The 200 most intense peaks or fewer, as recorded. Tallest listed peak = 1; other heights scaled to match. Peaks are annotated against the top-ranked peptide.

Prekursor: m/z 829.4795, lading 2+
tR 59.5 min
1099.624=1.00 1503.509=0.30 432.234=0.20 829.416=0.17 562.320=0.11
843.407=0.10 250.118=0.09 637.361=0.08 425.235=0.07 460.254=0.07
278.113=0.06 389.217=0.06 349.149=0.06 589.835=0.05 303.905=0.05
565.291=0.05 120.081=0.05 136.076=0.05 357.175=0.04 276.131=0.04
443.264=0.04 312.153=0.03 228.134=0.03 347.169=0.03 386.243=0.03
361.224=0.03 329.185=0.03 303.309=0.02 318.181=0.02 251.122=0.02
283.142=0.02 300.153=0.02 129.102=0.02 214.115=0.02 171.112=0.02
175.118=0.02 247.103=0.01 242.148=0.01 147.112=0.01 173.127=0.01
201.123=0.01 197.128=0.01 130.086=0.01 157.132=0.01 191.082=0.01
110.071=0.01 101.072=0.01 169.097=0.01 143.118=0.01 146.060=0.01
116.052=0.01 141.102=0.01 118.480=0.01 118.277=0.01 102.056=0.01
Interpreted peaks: 147.112 -> y1 +K | 562.320 -> y6 | 1099.624 -> y11 | 276.131 -> b3 +AGF | 389.217 -> b4 +L | 460.254 -> b5 +A | 129.102 -> y1-H2O | 130.086 -> y1-NH3 | 386.243 -> y4-H2O | 101.072 -> a2 | 361.224 -> a4 | 143.118 -> int AV-CO | 171.112 -> int AV | 173.127 -> int IS-CO | 197.128 -> int VP | 201.123 -> int IS | 228.134 -> int AVG | 312.153 -> int VPD | 318.181 -> int GFL | 425.235 -> int PDVI | 120.081 -> imm. F
Best match: AGFLAVPDVIISAVGTK - fairly confident
Mods: none; Formula: C77H128N18O22; Precursor mass error: -0.4 ppm; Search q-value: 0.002; Protein: Sucrose phosphatase-like domain-containing protein (PPAR00522_LOCUS18702, A0A7S0YPN1); Residues the ladder does not order: A1-F3, P7-I11, S12-T16

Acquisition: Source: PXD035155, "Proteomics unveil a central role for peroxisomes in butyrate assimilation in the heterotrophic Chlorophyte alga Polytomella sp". Source organism: Polytomella sp. SAG 198.80. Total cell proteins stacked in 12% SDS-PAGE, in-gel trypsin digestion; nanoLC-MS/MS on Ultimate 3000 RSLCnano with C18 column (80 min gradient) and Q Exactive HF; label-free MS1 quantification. Experimental condition: strain: SAG 198.80; material: cells; medium: HAP medium with acetate (1 gC/L); time: exponential growth phase. Proteins were subjected to digestion with trypsin. Instrument used: Q Exactive HF.